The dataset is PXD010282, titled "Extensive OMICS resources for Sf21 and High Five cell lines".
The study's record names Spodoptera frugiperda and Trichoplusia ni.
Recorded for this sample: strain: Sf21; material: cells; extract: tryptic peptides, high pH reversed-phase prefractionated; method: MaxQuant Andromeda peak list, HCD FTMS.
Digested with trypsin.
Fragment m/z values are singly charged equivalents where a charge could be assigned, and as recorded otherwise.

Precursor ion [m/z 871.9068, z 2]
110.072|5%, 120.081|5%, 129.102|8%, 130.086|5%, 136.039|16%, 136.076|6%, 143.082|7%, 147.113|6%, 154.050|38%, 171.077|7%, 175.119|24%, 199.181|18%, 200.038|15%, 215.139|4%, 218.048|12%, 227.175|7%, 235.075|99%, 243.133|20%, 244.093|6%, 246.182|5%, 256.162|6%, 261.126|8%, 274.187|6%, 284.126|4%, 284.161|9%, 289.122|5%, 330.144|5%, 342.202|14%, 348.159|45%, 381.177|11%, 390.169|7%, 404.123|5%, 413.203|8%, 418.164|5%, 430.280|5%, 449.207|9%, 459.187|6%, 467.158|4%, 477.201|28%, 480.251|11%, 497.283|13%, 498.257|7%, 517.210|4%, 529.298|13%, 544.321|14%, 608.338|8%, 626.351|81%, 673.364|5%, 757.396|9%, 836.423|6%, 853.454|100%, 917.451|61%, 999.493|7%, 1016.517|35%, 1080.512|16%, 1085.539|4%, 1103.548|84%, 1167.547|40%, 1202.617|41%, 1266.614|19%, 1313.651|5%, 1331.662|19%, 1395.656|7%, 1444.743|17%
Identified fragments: 175.119 (y1 +R) | 274.187 (y2 +V) | 430.280 (y4 +GV) | 544.321 (y5 +N) | 673.364 (y6 +E) | 917.451 (y8 +PM(ox)) | 1080.512 (y9 +Y) | 1167.547 (y10 +S) | 1266.614 (y11 +V) | 1395.656 (y12 +E) | 235.075 (b2 +SM(ox)) | 348.159 (b3 +L) | 477.201 (b4 +E) | 853.454 (y8-CH4SO) | 1016.517 (y9-CH4SO) | 1103.548 (y10-CH4SO) | 1202.617 (y11-CH4SO) | 1331.662 (y12-CH4SO) | 1444.743 (y13-CH4SO) | 171.077 (b2-CH4SO) | 284.161 (b3-CH4SO) | 330.144 (b3-H2O) | 413.203 (b4-CH4SO) | 459.187 (b4-H2O) | 449.207 (a4) | 342.202 (int(LEV)) | 390.169 (int(M(ox)LE)) | 136.076 (Y immonium)
Matches: {"SM(ox)LEVSYPM(ox)ENGVVR": "99%"}
Formula: C73H119N19O26S2
Theoretical neutral mass: 1741.8015 Da
Error: -1.4 ppm
Matched intensity: 65%
Measured neutral mass: 1741.799 Da
Order not fixed by the main ion series: S1-M2, P8-M9, G12-V13